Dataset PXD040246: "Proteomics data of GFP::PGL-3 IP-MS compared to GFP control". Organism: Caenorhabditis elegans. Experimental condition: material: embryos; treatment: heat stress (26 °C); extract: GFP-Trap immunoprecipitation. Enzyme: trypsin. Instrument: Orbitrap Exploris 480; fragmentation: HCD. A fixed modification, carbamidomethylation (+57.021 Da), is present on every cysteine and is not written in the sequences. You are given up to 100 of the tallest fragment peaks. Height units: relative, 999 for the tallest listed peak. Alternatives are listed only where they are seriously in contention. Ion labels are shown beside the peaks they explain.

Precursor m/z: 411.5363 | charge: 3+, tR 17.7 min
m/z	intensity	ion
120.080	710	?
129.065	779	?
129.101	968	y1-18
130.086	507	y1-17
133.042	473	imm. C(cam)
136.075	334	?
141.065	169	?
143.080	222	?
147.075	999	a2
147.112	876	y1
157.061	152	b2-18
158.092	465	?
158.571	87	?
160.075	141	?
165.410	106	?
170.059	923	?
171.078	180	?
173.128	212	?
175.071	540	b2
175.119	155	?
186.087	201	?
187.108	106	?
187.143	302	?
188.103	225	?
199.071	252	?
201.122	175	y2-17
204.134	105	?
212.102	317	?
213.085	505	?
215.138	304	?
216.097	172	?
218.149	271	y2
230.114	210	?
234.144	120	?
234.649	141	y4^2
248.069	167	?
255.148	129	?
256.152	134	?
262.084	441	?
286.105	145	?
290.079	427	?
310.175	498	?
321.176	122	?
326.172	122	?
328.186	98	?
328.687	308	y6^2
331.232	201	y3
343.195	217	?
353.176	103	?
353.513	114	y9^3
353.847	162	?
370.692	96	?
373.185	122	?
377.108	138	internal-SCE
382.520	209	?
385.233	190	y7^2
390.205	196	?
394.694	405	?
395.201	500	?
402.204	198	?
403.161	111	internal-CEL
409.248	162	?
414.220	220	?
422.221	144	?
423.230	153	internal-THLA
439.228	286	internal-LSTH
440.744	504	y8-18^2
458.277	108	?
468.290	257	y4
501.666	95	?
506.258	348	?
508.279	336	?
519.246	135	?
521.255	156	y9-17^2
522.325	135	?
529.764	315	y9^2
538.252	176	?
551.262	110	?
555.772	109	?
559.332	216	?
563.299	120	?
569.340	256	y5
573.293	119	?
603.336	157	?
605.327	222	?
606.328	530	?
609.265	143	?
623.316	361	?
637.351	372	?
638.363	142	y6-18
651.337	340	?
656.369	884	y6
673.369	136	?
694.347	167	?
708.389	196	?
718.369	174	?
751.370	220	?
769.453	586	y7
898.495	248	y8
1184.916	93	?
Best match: SSCELSTHLAK
Estimated probability: 99%
Precursor error: +0.3 ppm | Bonds covered: 9 of 10 | Protein match: Glucose-6-phosphate 1-dehydrogenase (gspd-1, Q27464) | Position in protein: 185-195 | Taxon: Caenorhabditis elegans | Residues the ladder does not order: none